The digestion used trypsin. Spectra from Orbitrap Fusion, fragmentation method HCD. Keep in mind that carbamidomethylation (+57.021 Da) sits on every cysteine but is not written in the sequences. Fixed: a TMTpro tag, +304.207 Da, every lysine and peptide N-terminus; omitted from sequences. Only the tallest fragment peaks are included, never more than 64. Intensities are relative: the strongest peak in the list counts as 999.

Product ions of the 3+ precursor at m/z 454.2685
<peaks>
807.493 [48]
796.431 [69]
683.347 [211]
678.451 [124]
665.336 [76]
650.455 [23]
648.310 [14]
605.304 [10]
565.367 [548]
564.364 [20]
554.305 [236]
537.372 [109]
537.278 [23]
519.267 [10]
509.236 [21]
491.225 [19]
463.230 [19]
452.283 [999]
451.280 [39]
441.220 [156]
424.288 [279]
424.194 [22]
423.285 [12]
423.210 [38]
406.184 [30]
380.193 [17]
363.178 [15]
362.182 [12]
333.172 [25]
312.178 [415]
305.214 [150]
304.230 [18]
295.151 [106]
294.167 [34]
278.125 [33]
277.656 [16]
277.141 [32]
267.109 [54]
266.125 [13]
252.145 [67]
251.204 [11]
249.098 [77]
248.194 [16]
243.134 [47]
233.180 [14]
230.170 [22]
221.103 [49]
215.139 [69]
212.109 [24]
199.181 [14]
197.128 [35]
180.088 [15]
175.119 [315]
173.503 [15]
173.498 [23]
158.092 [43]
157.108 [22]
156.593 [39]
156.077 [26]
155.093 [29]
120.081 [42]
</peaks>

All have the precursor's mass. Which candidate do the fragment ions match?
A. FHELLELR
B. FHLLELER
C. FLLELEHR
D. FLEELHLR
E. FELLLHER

C fits best. Series b and y, matched ions: 2 for A, 2 for B, 12 for C, 4 for D and 6 for E.

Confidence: 0.99
Peak annotations: 452.283 is b1 | 565.367 is b2 | 312.178 is y2 | 175.119 is y1 | 424.288 is a1 | 554.305 is y4 | 683.347 is y5 | 441.220 is y3 | 305.214 is tag ion | 678.451 is b3 | 537.372 is a2 | 295.151 is y2-NH3 | 249.098 is internal EH-H2O | 665.336 is y5-H2O | 215.139 is internal LE-CO | 796.431 is y6 | 267.109 is internal EH | 807.493 is b4 | 243.134 is internal LE | 158.092 is y1-NH3 | 120.081 is Imm-F | 156.593 is y2++ | 423.210 is y3-H2O | 294.167 is y2-H2O | 333.172 is y5-H2O++ | 212.109 is y3-H2O++ | 650.455 is a3 | 537.278 is y4-NH3 | 424.194 is y3-NH3 | 157.108 is y1-H2O | 509.236 is internal ELEH | 380.193 is internal LEH | 277.656 is y4++ | 362.182 is internal LEH-H2O